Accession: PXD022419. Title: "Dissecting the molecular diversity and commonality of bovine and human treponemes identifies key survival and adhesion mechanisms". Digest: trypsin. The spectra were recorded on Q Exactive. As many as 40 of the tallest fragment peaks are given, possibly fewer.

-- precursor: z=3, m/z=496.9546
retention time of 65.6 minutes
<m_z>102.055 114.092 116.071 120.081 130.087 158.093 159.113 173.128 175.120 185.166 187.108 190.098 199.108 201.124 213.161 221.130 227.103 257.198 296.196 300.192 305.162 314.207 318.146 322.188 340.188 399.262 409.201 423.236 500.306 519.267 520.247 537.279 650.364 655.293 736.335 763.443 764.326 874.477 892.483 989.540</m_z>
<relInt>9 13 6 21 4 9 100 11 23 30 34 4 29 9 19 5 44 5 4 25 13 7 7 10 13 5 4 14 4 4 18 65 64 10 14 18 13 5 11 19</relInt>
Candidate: SVIVTPEILNTFR
Certainty: almost certain, 99%
Mods: none
Chemical formula: C68H113N17O20
Calculated monoisotopic mass: 1487.8348 Da
Cleavages seen: 11 of 12
From protein: Acetate kinase (ackA, A0AA87TG05)
Neutral mass: 1487.842 Da
Residues the ladder does not order: S1-V2
Peak identities: 102.055 Imm-E; 120.081 Imm-F; 158.093 y1-NH3; 159.113 a2; 173.128 int(VT-CO); 175.120 y1; 185.166 int(VI-CO); 187.108 b2; 199.108 int(TP); 201.124 int(VT); 213.161 int(VI); 227.103 int(PE); 296.196 int(IVT-H2O); 300.192 b3; 305.162 y2-NH3; 314.207 int(IVT); 322.188 y2; 340.188 int(PEI); 399.262 b4; 423.236 y3; 500.306 b5; 519.267 y4-H2O; 520.247 y4-NH3; 537.279 y4; 650.364 y5; 763.443 y6; 874.477 y7-H2O; 892.483 y7; 989.540 y8